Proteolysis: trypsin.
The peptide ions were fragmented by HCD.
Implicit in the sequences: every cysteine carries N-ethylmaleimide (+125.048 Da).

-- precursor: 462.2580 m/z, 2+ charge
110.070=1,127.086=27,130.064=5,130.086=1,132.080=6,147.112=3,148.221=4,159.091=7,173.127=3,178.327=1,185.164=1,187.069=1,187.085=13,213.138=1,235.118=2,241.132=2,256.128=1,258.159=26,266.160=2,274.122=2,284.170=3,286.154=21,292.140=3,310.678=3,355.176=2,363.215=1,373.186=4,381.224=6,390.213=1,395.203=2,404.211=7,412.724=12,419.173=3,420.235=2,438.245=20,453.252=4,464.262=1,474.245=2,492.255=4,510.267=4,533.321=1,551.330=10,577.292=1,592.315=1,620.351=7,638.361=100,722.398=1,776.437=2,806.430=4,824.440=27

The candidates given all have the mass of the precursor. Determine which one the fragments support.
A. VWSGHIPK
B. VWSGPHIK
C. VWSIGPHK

Which one? C, VWSIGPHK.

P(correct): 99%
Annotated peaks: 110.070 = H immonium, 130.086 = y1-NH3, 147.112 = y1, 159.091 = W immonium, 235.118 = internal PH, 258.159 = a2, 266.160 = y2-H2O, 284.170 = y2, 286.154 = b2, 292.140 = internal GPH, 310.678 = y6-H2O++, 355.176 = b3-H2O, 363.215 = y3-H2O, 373.186 = b3, 381.224 = y3, 404.211 = y7-NH3++, 412.724 = y7++, 420.235 = y4-H2O, 438.245 = y4, 453.252 = precursor-H2O++, 551.330 = y5, 620.351 = y6-H2O, 638.361 = y6, 806.430 = y7-H2O, 824.440 = y7